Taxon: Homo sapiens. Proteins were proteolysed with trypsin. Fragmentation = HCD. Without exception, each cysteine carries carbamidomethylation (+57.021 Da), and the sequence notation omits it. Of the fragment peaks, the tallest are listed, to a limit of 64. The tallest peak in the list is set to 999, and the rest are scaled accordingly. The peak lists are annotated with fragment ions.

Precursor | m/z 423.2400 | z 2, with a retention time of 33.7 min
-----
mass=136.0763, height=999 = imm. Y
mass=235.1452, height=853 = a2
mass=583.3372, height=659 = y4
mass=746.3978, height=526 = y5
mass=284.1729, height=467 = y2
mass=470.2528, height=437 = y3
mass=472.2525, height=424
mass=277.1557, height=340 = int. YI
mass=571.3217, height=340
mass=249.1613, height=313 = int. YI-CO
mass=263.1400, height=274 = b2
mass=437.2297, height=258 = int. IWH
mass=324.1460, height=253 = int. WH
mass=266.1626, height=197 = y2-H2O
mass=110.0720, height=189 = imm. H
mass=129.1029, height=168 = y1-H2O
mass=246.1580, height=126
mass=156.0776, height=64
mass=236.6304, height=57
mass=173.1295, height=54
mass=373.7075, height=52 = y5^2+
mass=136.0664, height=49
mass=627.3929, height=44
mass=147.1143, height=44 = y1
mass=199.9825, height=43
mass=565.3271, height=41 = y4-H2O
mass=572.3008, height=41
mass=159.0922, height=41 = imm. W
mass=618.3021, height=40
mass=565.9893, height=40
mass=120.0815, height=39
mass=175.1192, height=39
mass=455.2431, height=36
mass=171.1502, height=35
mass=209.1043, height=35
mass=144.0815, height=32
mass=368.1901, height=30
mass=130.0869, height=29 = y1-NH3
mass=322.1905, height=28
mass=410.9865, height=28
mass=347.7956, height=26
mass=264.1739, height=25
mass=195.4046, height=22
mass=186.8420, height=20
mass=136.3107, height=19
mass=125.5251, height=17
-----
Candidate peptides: {"VYIWHK": "near certain"}
Mods: none; Elemental formula: C43H60N10O8; Precursor error: +7.0 ppm; Bonds covered: 5 of 5; Organism: Homo sapiens; Observed mass: 844.465 Da; Order not shown by the fragments: none